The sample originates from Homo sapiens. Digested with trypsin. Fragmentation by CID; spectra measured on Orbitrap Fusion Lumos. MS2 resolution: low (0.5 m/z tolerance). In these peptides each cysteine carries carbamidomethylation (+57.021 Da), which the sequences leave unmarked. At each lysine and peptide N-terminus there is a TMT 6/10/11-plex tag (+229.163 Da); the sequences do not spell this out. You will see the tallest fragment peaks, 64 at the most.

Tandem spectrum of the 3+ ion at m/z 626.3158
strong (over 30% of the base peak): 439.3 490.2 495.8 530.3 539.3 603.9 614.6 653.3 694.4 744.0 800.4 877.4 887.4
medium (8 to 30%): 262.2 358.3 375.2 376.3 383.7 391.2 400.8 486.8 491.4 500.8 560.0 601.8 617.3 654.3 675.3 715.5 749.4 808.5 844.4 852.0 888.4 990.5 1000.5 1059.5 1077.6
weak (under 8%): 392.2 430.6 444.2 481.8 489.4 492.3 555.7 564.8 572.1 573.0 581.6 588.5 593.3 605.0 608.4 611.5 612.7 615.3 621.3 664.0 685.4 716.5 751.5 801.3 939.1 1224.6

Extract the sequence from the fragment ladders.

The precursor, m/z 626.3158 with charge state 3+, has neutral mass 1875.926 Da.

Start at 19.018 (water plus a proton) and follow the y series from the C-terminus:
y2 262.2: +243.2 = a gap consistent with D + Q, or E + N, or G + W, or R + S
y3 391.2: +129.0 = E
y4 490.2: +99.0 = V
y5 653.3: +163.1 = Y
y6 800.4: +147.1 = F
y7 887.4: +87.0 = S
y8 1000.5: +113.1 = L/I
MH+ minus the last y ion: 876.4 = a gap that this step does not resolve

b series, read from the N-terminus, beginning at a proton (1.007):
b? 621.3: +620.3 = a gap that this step does not resolve
b? 749.4: +128.1 = Q
b? 877.4: +128.0 = Q
b? 990.5: +113.1 = L/I
b? 1077.6: +87.1 = S
b? 1224.6: +147.0 = F

Together the steps give {620.3}QQLSFYVE{243.2}, with each open stretch written as its mass. Read L as L or I.

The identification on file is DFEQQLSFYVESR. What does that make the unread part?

- [TMT6plex]-DFE: calculated 620.301, observed 620.3
- SR: calculated 243.133, observed 243.2
Its calculated mass is 1875.921 Da, and the precursor gives 1875.926.

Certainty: 99%
Fragment assignments:
262.2  y2
391.2  y3
490.2  y4
653.3  y5
800.4  y6
400.8  y6++
887.4  y7
444.2  y7++
1000.5  y8
500.8  y8++
564.8  y9++
621.3  b3
749.4  b4
375.2  b4++
877.4  b5
439.3  b5++
990.5  b6
495.8  b6++
1077.6  b7
539.3  b7++
1224.6  b8
612.7  b8++
694.4  b9++
744.0  b10++
808.5  b11++
852.0  b12++
486.8  b6-H2O++
1059.5  b7-H2O
530.3  b7-H2O++
603.9  b8-H2O++
593.3  a3
392.2  y3 isotope
491.4  y4 isotope
654.3  y5 isotope
801.3  y6 isotope
888.4  y7 isotope